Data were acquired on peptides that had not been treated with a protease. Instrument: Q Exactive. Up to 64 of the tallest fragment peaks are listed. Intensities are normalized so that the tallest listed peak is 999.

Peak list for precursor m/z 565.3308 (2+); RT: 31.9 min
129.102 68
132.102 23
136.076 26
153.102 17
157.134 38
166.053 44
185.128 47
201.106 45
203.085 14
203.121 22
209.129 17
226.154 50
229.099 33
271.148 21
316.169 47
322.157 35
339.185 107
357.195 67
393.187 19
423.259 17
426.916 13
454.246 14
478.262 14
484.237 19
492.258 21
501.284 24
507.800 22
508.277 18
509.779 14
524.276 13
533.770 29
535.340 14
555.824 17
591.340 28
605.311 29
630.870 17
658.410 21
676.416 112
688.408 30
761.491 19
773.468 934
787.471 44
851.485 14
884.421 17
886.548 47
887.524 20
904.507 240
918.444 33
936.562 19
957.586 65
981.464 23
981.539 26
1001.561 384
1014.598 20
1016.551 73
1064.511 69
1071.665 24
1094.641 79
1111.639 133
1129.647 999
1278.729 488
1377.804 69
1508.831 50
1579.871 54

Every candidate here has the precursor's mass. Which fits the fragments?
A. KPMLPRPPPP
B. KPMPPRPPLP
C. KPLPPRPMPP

KPMPPRPPLP, option B. The b and y ions that match come to 8 for A, 11 for B and 6 for C.

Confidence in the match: 0.99
Fragment assignments:
209.129 b2-NH3
226.154 b2
339.185 b3-H2O
357.195 b3
423.259 y4
454.246 b4
501.284 y9 2+
507.800 b9 2+
676.416 y6
773.468 y7
904.507 y8
1001.561 y9
1014.598 b9